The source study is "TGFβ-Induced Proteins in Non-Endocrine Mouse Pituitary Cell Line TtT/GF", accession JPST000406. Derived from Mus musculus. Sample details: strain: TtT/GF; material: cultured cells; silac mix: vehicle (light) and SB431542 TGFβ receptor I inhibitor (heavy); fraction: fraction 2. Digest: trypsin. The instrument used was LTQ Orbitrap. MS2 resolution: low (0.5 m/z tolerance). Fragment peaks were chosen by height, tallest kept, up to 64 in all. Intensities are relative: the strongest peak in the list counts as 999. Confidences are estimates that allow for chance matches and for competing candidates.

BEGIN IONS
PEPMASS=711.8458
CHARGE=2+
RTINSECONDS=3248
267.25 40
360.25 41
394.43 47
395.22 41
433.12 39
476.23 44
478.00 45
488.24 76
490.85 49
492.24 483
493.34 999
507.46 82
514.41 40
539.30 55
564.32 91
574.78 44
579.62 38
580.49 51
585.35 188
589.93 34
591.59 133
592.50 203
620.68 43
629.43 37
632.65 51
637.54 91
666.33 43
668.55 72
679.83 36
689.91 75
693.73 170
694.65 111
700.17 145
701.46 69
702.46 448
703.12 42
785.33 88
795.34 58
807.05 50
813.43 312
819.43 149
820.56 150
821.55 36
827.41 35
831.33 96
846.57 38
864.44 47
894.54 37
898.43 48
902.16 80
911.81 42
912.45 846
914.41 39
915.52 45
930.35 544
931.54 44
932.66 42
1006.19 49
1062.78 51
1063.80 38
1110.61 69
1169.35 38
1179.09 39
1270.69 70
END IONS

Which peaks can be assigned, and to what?
- y2, 267.25
- y4, 493.34
- y5, 592.50
- y7, 820.56
- b3, 360.25
- b7, 831.33
- b8, 930.35
- b11, 1270.69
- y4-NH3, 476.23
- b5-H2O, 585.35
- b6-H2O, 700.17
- b7-H2O, 813.43
- b8-H2O, 912.45
- precursor-H2O++, 702.46
- y7 iso1, 821.55
- b8 iso1, 931.54

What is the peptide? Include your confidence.
ETEGWDIVPENK(+6.02)
Conf.: 99%